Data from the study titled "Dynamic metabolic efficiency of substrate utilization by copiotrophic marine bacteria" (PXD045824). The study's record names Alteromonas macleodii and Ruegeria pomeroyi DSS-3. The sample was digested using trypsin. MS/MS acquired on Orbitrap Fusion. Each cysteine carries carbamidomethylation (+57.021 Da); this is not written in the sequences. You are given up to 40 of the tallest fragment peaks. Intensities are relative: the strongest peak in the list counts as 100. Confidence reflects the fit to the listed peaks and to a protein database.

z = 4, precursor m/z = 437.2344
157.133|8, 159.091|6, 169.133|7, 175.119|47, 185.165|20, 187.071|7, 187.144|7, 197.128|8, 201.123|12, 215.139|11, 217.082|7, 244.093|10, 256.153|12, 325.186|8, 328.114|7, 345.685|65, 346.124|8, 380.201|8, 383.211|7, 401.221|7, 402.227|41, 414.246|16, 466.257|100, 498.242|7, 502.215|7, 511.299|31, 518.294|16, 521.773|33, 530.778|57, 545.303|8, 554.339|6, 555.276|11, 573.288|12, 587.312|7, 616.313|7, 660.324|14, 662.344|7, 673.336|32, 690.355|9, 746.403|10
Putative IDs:
  VKDETLEGAIGSQSRR - 90%
Mods: none | Mass error: +1.0 ppm | Bond coverage: 6 of 15 | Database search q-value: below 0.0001 | Protein match: Outer membrane protein assembly factor BamA (bamA, Q5LSU6) | Residues: 129-144 | Organism: Ruegeria pomeroyi | Measured neutral mass: 1744.908 Da
Peak assignments: y1 = 175.119 | y6^2+ = 345.685 | y7^2+ = 402.227 | y9^2+ = 466.257 | y10^2+ = 530.778 | b5 = 573.288 | y3-NH3 = 401.221 | y5-NH3 = 616.313 | y6-NH3 = 673.336 | y10-H2O^2+ = 521.773 | b3-H2O = 325.186 | b5-H2O = 555.276 | internal-EG = 187.071 | internal-TL-CO = 187.144 | internal-TL-H2O = 197.128 | internal-TL = 215.139 | internal-DET-H2O = 328.114 | internal-DET = 346.124